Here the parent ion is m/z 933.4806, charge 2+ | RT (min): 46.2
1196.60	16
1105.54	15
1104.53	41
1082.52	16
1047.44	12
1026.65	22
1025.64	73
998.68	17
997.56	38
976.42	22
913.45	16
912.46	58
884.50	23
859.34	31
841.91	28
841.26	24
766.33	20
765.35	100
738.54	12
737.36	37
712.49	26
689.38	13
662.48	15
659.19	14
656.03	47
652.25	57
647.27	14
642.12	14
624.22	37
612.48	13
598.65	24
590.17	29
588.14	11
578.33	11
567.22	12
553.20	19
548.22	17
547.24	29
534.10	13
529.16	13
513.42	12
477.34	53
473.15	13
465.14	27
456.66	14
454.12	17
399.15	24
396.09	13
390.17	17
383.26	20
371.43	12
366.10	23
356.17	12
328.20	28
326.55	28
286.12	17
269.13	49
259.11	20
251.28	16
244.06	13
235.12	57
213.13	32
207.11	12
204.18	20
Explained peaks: 269.13 -> y2, 328.20 -> b3, 356.17 -> y3, 553.20 -> b5, 624.22 -> a6, 652.25 -> b6, 656.03 -> b12^2+, 737.36 -> a7, 765.35 -> b7, 766.33 -> b7 iso1, 841.26 -> y8, 912.46 -> b8, 913.45 -> b8 iso1, 1025.64 -> b9, 1026.65 -> b9 iso1, 1082.52 -> b10, 1196.60 -> b11
Ranking:
  RGNPQVIFIGNNISSSY [firm, 99%]
Modified residues: none
Formula: C82H128N24O26
Calculated mass: 1864.9432 Da
Explained intensity: 40%
Bonds covered: 11 of 16
Protein: Glucose-6-phosphate isomerase (pgi, P80860)
Position in protein: 108-124
Species: Bacillus subtilis
Observed mass: 1864.947 Da
Order not fixed by the main ion series: R1-N3, P4-Q5, I13-S14, S16-Y17

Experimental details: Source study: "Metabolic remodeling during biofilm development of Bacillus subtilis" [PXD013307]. Derived from Bacillus subtilis subsp. subtilis NCIB 3610 = ATCC 6051 = DSM 10. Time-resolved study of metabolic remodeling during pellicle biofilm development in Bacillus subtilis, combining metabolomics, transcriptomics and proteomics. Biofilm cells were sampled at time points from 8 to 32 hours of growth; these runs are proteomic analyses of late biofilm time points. Conditions of this sample: strain: NCIB 3610; material: pellicle biofilm cells; time: 32 h. Proteolysis: trypsin. The experiment used HCD for fragmentation. Low-resolution MS/MS; allow 0.5 m/z on fragment masses.